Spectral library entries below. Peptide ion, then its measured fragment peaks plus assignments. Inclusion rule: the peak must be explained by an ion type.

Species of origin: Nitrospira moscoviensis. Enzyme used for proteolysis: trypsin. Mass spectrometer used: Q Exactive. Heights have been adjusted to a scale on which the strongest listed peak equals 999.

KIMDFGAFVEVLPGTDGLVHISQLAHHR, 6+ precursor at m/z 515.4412
312.177	445 [y2];
371.155	258 [internal PGTD];
449.235	323 [y3];
488.253	348 [b4];
520.269	367 [y4];
549.797	541 [y9^2+];
579.975	274 [y16^3+];
580.308	367 [y16^3+ isotope];
633.361	264 [y5];
684.389	401 [y12^2+];
692.341	201 [b6];
763.377	444 [b7];
820.925	359 [y15^2+];
848.444	999 [y7];
910.445	539 [b8];
961.532	455 [y8];
1098.589	342 [y9];
1138.553	263 [b10]
Match probability: 99%